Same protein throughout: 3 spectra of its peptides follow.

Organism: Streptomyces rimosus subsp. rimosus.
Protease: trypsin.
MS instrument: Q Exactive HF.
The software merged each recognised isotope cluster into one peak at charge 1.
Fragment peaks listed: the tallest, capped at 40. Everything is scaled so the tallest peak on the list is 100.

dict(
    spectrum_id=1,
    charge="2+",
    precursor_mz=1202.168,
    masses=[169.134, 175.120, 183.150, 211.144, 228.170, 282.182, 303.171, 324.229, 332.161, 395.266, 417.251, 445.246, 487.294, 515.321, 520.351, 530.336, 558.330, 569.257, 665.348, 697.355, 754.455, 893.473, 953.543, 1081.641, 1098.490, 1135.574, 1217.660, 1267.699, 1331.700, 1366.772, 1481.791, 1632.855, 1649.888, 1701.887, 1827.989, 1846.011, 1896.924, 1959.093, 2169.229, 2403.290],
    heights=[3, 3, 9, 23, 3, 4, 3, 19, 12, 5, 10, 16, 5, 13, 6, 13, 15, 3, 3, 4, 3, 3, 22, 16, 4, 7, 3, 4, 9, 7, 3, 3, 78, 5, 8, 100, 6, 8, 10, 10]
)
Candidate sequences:
1. YAPLLPVPADVADKPNLNPGLTK - firm, 99%
Fragment ions: 183.150 [int(PL-CO)], 211.144 [int(PL)], 282.182 [int(APL)], 324.229 [int(PLL)], 332.161 [b3], 395.266 [int(APLL)], 417.251 [a4], 445.246 [b4], 515.321 [y5], 520.351 [int(PLLPV)], 530.336 [a5], 558.330 [b5], 569.257 [int(PADVAD)], 754.455 [b7], 953.543 [y9], 1081.641 [y10], 1267.699 [y12], 1366.772 [y13], 1481.791 [y14], 1632.855 [y16-NH3], 1649.888 [y16], 1827.989 [y18-H2O], 1846.011 [y18], 1959.093 [y19], 2169.229 [y21]

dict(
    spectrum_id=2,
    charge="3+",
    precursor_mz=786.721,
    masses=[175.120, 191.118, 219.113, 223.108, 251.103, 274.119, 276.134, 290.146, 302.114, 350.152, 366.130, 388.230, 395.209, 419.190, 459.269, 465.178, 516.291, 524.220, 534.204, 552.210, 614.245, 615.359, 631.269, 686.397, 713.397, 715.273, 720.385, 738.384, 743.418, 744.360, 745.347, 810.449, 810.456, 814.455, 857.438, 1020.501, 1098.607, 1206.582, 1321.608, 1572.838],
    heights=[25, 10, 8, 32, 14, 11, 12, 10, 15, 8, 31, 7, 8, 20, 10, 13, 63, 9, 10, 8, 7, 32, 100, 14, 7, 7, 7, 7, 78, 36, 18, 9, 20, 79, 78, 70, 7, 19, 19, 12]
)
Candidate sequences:
1. AFGFTTLSC[+57.0215]SSTGNLAGAVGAAAAR - firm, 99%
Fragment ions: 175.120 [y1], 191.118 [a2], 219.113 [b2], 276.134 [b3], 388.230 [y4], 459.269 [y5], 516.291 [y6], 615.359 [y7], 686.397 [y8], 738.384 [b7], 743.418 [y9], 814.455 [y10], 1098.607 [y13]

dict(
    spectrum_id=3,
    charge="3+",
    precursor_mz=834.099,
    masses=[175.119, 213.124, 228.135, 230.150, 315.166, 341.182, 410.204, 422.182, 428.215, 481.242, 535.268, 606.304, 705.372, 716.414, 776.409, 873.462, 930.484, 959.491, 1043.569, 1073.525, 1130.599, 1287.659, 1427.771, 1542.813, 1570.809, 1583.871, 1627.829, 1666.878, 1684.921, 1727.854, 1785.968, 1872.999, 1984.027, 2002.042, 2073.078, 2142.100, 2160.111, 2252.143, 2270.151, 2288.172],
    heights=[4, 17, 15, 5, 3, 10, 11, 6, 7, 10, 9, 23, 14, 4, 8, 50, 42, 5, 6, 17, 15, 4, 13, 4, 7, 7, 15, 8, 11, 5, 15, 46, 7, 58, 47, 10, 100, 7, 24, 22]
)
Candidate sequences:
1. [+42.0106]-AVQSAESTTRPTVSLGPAVALSC[+57.0215]R - firm, 99%
Fragment ions: 175.119 [y1], 213.124 [b2], 228.135 [int(VQ)], 315.166 [int(VQS)], 341.182 [b3], 410.204 [b4-H2O], 422.182 [y3], 428.215 [b4], 481.242 [b5-H2O], 535.268 [y4], 606.304 [y5], 705.372 [y6], 776.409 [y7], 873.462 [y8], 930.484 [y9], 1043.569 [y10], 1073.525 [b10], 1130.599 [y11], 1427.771 [y14], 1542.813 [a15], 1570.809 [b15], 1583.871 [y15], 1627.829 [b16], 1684.921 [y16], 1785.968 [y17], 1872.999 [y18], 1984.027 [y19-H2O], 2002.042 [y19], 2073.078 [y20], 2142.100 [y21-H2O], 2160.111 [y21], 2270.151 [y22-H2O], 2288.172 [y22]

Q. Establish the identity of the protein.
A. Threonine synthase (thrC3, A0ABY3Z0Q9).

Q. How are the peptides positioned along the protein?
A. AVQSAESTTRPTVSLGPAVALSCR (2-25), YAPLLPVPADVADKPNLNPGLTK (74-96), AFGFTTLSCSSTGNLAGAVGAAAAR (140-164).

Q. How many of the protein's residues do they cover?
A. covered=72; length=429 residues; coverage=17%